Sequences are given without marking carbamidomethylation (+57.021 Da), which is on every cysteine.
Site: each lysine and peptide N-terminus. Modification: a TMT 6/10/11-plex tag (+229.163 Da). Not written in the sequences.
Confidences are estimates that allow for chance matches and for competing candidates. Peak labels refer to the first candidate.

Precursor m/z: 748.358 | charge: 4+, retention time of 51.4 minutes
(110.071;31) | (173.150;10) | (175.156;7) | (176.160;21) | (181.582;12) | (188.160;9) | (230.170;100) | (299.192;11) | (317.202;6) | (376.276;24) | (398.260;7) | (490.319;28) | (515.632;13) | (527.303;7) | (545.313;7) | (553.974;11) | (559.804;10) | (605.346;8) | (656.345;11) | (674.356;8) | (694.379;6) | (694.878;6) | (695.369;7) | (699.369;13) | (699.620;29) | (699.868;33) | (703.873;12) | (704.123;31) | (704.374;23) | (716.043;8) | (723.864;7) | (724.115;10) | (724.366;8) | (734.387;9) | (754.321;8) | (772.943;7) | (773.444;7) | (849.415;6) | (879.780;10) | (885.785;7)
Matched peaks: 376.276 y1, 490.319 y2, 605.346 y3, 734.387 y4, 849.415 y5, 559.804 y7²⁺, 754.321 b4, 772.943 y9-H3PO4²⁺, 398.260 b2-H3PO4, 527.303 b3-H3PO4, 656.345 b4-H3PO4, 723.864 parent-H3PO4⁴⁺, 110.071 imm(H), 230.170 intact tag, 724.115 parent-H3PO4⁴⁺ M+1, 724.366 parent-H3PO4⁴⁺ M+2, 773.444 y9-H3PO4²⁺ M+1
Peptide: S(ph)VEEHNIDDKS(ph)LRDEDNK
ID confidence: high, 99%
Could also be: none in contention
Matched intensity: 49%
Bonds covered: 7 of 17
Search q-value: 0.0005
Order not shown by the fragments: S1-E4, H5-S11, L12-R13

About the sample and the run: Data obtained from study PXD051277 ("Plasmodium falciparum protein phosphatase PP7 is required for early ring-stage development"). Organism of origin: Plasmodium falciparum 3D7. Experimental condition: strain: 3D7 DiCre PP7-HA:loxP; material: schizonts (saponin-lysed parasite pellet); medium: RPMI 1640 with Albumax II in human erythrocytes; extract: SMOAC phosphopeptide enrichment, basic reversed-phase fractionation; tmt channels: vehicle (DMSO) vs rapamycin-induced PP7 disruption, 5 each; fraction: fraction 4. The enzyme used for digestion was trypsin. Instrument: Orbitrap Eclipse (fragmentation by HCD).